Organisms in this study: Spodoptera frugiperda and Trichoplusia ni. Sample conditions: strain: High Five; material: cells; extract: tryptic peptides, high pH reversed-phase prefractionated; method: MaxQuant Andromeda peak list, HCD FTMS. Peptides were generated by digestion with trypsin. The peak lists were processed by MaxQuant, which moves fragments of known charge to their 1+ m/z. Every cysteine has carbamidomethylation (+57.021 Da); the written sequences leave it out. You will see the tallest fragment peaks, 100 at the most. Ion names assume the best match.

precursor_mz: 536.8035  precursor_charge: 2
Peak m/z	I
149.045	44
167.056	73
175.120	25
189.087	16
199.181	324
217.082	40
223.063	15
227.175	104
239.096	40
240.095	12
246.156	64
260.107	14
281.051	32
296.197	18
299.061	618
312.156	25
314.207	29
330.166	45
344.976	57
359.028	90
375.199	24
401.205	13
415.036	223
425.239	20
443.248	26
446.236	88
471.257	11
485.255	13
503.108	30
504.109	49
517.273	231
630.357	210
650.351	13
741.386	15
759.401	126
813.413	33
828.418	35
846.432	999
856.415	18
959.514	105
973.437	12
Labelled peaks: 175.120 y1, 189.087 int(SE-CO), 199.181 a2, 217.082 int(SE), 227.175 b2, 246.156 y2, 296.197 b3-H2O, 312.156 int(LSE-H2O), 314.207 b3, 330.166 int(LSE), 375.199 y3, 401.205 int(SELA), 425.239 b4-H2O, 443.248 b4, 446.236 y4, 471.257 y9-H2O^2, 517.273 y5, 630.357 y6, 741.386 y7-H2O, 759.401 y7, 828.418 y8-H2O, 846.432 y8, 959.514 y9
Leading candidate: LLSELAAEAR
Conf.: confident, 99%
Formula: C46H81N13O16
Calculated mass: 1071.5924 Da
Error: +0.0 ppm
Explained intensity: 65%
Bonds covered: 9 of 9
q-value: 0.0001
Protein match: Inositol 1,4,5-trisphosphate receptor (LOC113498357, A0A7E5W0L4)
Neutral mass: 1071.592 Da
Residues whose order the peaks leave open: none